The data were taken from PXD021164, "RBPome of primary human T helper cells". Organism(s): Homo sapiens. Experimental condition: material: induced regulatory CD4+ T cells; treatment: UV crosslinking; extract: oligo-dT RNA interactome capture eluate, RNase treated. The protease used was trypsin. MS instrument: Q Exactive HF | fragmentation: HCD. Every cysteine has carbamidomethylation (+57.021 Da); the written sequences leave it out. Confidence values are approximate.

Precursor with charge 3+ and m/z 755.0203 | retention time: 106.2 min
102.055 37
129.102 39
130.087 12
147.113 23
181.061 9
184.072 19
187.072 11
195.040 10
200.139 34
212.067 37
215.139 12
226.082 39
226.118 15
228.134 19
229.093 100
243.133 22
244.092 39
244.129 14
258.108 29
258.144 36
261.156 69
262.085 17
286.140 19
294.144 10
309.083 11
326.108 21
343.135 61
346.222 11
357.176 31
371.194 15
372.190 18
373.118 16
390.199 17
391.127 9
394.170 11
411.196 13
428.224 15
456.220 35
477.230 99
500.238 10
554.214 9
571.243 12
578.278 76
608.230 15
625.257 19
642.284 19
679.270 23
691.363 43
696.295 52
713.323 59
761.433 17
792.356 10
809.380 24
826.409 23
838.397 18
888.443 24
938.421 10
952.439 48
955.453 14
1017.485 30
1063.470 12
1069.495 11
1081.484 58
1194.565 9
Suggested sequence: NNNIDAAIENIENM[Oxidation]LTSENK, 99%
Modifications: oxidation on M14
Formula: C91H151N27O38S
Mass error: -1.9 ppm
Share of listed intensity explained: 85%
Bond coverage: 18 of 19
Source protein: Leucine-rich PPR motif-containing protein, mitochondrial (LRPPRC, P42704)
Position in protein: 1190-1209
Organism: Homo sapiens
Order not shown by the fragments: none
Assignments:
Imm-E	102.055
y1-H2O	129.102
y1-NH3	130.087
y1	147.113
internal-DA	187.072
internal-NI-CO	200.139
b2-NH3	212.067
internal-LT	215.139
internal-EN-H2O	226.082
internal-NI	228.134
b2	229.093
internal-IE	243.133
internal-EN	244.092
y2-NH3	244.129
internal-DAA	258.108
y2	261.156
internal-NM[Oxidation]	262.085
b3-NH3	326.108
b3	343.135
internal-IEN	357.176
internal-IDAA	371.194
y3-H2O	372.190
internal-ENM[Oxidation]-H2O	373.118
y3	390.199
internal-ENM[Oxidation]	391.127
a4	428.224
b4	456.220
y4	477.230
b5	571.243
y5	578.278
b6-NH3	625.257
b6	642.284
y6	691.363
b7-NH3	696.295
b7	713.323
b8-NH3	809.380
b8	826.409
y7	838.397
y8-CH4SO	888.443
b9-NH3	938.421
y8	952.439
b9	955.453
y9-CH4SO	1017.485
y9-H2O	1063.470
b10	1069.495
y9	1081.484
y10	1194.565